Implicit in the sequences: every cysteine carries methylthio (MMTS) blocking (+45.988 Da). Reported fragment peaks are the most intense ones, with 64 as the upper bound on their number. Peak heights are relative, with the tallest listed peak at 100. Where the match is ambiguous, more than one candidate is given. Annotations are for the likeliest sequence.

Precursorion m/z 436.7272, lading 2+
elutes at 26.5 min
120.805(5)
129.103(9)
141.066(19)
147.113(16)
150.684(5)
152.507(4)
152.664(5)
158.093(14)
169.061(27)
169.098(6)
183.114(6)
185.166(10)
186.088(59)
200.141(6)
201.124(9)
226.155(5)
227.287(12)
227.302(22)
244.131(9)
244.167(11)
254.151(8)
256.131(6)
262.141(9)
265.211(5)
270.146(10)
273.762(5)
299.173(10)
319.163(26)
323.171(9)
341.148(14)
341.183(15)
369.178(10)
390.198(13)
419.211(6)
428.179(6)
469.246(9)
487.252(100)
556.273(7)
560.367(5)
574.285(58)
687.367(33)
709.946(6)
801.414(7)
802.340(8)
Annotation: 129.103 = y1-H2O, 147.113 = y1, 158.093 = a2, 169.061 = b2-NH3, 169.098 = PA internal, 183.114 = LS-H2O internal, 186.088 = b2, 201.124 = LS internal, 244.131 = y5 2+, 256.131 = SPA internal, 262.141 = y2, 299.173 = b3, 319.163 = y3, 341.148 = PAGD internal, 369.178 = b4-NH3, 390.198 = y4, 469.246 = y5-H2O, 487.252 = y5, 556.273 = y6-H2O, 574.285 = y6, 687.367 = y7, 801.414 = y8
ID: ANLSPAGDK
Conf.: secure, 99%
Close rivals: none found
Formula: C36H61N11O14
Theoretical neutral mass: 871.4399 Da
Precursor mass error: -0.1 ppm
Intensity explained: 71%
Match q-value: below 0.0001
Observed mass: 871.440 Da
Order taken from the database: none

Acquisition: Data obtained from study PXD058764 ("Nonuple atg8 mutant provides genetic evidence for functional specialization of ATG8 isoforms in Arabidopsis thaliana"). Sample from Arabidopsis thaliana. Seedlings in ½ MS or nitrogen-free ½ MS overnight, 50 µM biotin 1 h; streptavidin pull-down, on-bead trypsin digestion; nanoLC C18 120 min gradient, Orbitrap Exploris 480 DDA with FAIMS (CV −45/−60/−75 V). Cleavage enzyme: trypsin. Tandem mass spectra were obtained on Orbitrap Exploris 480 by means of HCD fragmentation.